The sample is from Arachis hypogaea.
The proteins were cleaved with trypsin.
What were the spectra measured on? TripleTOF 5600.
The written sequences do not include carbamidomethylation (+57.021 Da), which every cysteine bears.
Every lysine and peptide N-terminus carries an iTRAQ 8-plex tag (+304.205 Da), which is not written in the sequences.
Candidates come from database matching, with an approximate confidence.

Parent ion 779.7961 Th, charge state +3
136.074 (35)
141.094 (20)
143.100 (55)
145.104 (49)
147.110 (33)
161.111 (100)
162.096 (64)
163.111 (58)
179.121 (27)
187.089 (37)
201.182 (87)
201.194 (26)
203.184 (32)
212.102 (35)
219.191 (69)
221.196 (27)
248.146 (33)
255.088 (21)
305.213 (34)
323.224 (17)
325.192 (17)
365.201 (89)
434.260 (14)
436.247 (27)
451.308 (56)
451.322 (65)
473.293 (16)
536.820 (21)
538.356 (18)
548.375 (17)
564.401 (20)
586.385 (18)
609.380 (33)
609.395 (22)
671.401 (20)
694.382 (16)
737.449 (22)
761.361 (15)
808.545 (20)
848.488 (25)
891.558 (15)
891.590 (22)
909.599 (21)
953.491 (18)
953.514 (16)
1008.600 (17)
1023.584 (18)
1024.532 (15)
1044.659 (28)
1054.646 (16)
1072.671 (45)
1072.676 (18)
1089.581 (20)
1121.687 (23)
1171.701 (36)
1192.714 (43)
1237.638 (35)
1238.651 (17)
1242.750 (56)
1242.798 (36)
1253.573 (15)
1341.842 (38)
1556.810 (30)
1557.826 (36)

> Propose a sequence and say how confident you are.
KATYVAVMQQASK - 99%

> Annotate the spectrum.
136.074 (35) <imm Y>
141.094 (20) <none>
143.100 (55) <none>
145.104 (49) <none>
147.110 (33) <none>
161.111 (100) <none>
162.096 (64) <none>
163.111 (58) <none>
179.121 (27) <none>
187.089 (37) <none>
201.182 (87) <none>
201.194 (26) <none>
203.184 (32) <none>
212.102 (35) <none>
219.191 (69) <none>
221.196 (27) <none>
248.146 (33) <none>
255.088 (21) <none>
305.213 (34) <intact tag>
323.224 (17) <none>
325.192 (17) <none>
365.201 (89) <none>
434.260 (14) <none>
436.247 (27) <none>
451.308 (56) <none>
451.322 (65) <y1>
473.293 (16) <none>
536.820 (21) <none>
538.356 (18) <y2>
548.375 (17) <none>
564.401 (20) <none>
586.385 (18) <none>
609.380 (33) <y3>
609.395 (22) <none>
671.401 (20) <none>
694.382 (16) <none>
737.449 (22) <y4>
761.361 (15) <none>
808.545 (20) <b2>
848.488 (25) <y5-NH3>
891.558 (15) <none>
891.590 (22) <b3-H2O>
909.599 (21) <b3>
953.491 (18) <none>
953.514 (16) <none>
1008.600 (17) <none>
1023.584 (18) <none>
1024.532 (15) <none>
1044.659 (28) <none>
1054.646 (16) <b4-H2O>
1072.671 (45) <b4>
1072.676 (18) <none>
1089.581 (20) <none>
1121.687 (23) <none>
1171.701 (36) <none>
1192.714 (43) <none>
1237.638 (35) <none>
1238.651 (17) <none>
1242.750 (56) <b6>
1242.798 (36) <none>
1253.573 (15) <none>
1341.842 (38) <b7>
1556.810 (30) <none>
1557.826 (36) <none>